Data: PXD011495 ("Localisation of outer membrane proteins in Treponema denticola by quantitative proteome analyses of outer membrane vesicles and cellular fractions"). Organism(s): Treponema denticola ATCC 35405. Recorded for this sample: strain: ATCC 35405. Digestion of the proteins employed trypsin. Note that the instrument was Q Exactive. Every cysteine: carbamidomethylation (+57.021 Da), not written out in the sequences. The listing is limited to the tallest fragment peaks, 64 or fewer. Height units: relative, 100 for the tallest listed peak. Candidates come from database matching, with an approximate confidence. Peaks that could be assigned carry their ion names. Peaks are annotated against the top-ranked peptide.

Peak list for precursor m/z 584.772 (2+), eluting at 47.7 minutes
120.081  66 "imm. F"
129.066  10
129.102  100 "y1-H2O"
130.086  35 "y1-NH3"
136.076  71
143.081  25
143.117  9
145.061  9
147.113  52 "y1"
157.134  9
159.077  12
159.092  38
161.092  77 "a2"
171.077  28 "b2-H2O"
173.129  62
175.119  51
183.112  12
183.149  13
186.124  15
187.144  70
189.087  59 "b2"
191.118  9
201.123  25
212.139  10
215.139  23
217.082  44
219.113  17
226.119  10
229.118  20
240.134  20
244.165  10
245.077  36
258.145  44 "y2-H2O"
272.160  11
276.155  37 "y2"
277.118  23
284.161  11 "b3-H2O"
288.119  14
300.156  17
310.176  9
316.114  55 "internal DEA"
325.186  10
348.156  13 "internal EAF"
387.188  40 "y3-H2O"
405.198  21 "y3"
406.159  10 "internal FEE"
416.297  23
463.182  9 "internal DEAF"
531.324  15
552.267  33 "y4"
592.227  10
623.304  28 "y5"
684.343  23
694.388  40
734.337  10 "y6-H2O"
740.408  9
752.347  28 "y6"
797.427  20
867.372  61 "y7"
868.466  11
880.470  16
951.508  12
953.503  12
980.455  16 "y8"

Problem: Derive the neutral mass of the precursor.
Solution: Applying (m/z − 1.00728) × 2 yields 1167.529 Da.

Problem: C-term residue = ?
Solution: Lysine [K].

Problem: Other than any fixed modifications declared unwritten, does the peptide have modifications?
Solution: No modification to report.

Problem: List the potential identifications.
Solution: TSIDEAFEEK (almost certain)

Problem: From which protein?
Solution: Conserved domain protein (TDE_2218, Q73KK0), residues 114 to 123.

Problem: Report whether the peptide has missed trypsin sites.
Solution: No, none.

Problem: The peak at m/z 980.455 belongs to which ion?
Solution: The m/z 980.455 peak is y8, meaning the last 8 residues (IDEAFEEK), charge 1+.